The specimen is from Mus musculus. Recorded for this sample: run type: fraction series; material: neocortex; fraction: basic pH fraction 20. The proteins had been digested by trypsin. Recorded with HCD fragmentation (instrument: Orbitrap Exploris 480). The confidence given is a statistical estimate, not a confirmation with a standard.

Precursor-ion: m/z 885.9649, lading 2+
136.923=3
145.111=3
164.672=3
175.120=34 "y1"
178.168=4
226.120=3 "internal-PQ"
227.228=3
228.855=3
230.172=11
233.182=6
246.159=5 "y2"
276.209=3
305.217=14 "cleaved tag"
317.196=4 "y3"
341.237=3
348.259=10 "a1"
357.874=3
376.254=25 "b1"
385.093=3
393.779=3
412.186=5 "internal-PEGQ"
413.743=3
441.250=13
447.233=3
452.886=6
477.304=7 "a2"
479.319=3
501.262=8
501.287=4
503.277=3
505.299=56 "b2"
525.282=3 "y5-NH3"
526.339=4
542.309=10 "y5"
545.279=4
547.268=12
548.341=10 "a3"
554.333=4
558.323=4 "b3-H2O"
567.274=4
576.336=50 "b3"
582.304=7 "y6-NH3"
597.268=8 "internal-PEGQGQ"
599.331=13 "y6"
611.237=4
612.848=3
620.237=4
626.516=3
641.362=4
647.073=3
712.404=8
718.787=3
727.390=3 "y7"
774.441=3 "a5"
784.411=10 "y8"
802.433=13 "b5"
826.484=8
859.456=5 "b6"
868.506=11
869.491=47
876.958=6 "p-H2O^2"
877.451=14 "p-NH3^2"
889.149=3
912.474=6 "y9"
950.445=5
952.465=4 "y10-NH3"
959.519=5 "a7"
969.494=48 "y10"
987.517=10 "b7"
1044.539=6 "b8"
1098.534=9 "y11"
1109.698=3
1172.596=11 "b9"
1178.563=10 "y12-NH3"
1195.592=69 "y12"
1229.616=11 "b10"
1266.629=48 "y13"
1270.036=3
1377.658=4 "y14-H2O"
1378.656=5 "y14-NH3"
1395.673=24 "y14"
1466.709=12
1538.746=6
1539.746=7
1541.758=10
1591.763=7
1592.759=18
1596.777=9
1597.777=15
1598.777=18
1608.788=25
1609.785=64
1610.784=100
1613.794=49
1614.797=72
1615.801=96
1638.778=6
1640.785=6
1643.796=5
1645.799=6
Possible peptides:
1) [TMTpro]-AEAPEGQGQGPQAAR (0.99)
Elemental formula: C67[13C]7H120N22[15N]2O26 | Monoisotopic mass: 1769.8981 Da | Precursor mass error: +9.7 ppm | Intensity explained: 44% | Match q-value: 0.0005 | From protein: Protein phosphatase 1, regulatory subunit 12C (Ppp1r12c, F6XWD4) | Residues whose order the peaks leave open: P11-Q12